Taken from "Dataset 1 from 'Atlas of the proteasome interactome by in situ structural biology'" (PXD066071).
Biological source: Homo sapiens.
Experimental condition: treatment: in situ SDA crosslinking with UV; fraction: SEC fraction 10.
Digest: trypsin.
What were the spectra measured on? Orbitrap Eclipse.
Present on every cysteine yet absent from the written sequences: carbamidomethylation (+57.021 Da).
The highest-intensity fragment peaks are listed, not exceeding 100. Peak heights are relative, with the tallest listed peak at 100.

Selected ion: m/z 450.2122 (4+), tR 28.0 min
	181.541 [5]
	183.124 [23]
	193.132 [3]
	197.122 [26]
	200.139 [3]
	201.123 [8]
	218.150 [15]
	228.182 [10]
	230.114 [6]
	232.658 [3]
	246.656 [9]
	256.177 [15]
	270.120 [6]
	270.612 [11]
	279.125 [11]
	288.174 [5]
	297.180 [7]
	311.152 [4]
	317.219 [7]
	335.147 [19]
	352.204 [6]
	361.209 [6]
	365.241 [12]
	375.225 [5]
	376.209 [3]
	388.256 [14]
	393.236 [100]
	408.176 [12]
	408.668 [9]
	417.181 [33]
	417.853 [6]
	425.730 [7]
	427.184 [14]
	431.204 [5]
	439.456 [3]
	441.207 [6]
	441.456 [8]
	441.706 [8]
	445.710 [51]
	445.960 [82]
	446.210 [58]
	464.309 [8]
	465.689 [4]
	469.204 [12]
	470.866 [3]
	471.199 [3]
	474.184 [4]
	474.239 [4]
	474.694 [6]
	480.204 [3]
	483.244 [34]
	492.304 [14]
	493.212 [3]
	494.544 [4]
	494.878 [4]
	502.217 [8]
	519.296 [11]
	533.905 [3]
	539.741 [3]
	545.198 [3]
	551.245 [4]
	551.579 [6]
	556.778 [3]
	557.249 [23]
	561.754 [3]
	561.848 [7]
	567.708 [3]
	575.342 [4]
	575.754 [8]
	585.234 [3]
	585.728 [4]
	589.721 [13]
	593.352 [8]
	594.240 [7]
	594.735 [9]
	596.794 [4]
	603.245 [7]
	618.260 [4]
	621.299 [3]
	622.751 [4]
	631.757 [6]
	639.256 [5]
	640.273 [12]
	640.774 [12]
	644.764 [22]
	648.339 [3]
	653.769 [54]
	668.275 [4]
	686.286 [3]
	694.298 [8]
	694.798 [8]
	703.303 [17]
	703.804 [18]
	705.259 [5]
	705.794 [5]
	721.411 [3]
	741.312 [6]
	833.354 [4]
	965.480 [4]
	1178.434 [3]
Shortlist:
1. RVHVTQEDFEMAVAK with a calcium ion in place of two protons (+37.947 Da); the site is not settled, 90%
From protein: 26S proteasome regulatory subunit 8 (PSMC5, P62195) | Location: 375-389 | Precursor neutral mass: 1796.820 Da
Peak assignments: b3 at 393.236, prec-NH3++++ at 445.960, prec-NH3++++ 13C at 446.210, y11++ at 653.769, prec-H2O++++ at 445.710, b8++ at 483.244, y7++ at 417.181, b3++ at 197.122, y11-H2O++ at 644.764, y12++ 13C at 703.804, y12++ at 703.303, b2 at 256.177, y2 at 218.150, y4 at 388.256, b10+++ at 427.184, b4 at 492.304, y7-H2O++ at 408.176, b10++ 13C at 640.774, b10++ at 640.273, a3 at 365.241, y5 at 519.296, a2 at 228.182, y10-NH3++ at 594.735, b4++ at 246.656, y7-NH3++ at 408.668, a4 at 464.309, y12-H2O++ 13C at 694.798, y12-H2O++ at 694.298, b5 at 593.352, y2-NH3 at 201.123, y3 at 317.219, b7++ at 425.730, y10-H2O++ at 594.240, b5++ at 297.180, y10++ at 603.245, b6++ at 361.209, int TQ at 230.114, b6-H2O++ at 352.204, b14+++ 13C at 551.579, y8++ at 474.694, b10-NH3++ at 631.757, b12++ at 741.312, b3-H2O at 375.225, b11++ at 705.794, b5-H2O++ at 288.174, b12+++ 13C at 494.878, b5-H2O at 575.342, b8 at 965.480, b14+++ at 551.245, b12+++ at 494.544, b8-H2O++ at 474.239, y7 at 833.354, y8-H2O++ at 465.689, int TQED at 474.184, y6-H2O at 668.275, b11+++ 13C at 471.199, b11+++ at 470.866, y6 at 686.286, b6 at 721.411, y2-H2O at 200.139, b9++ at 556.778, b3-NH3 at 376.209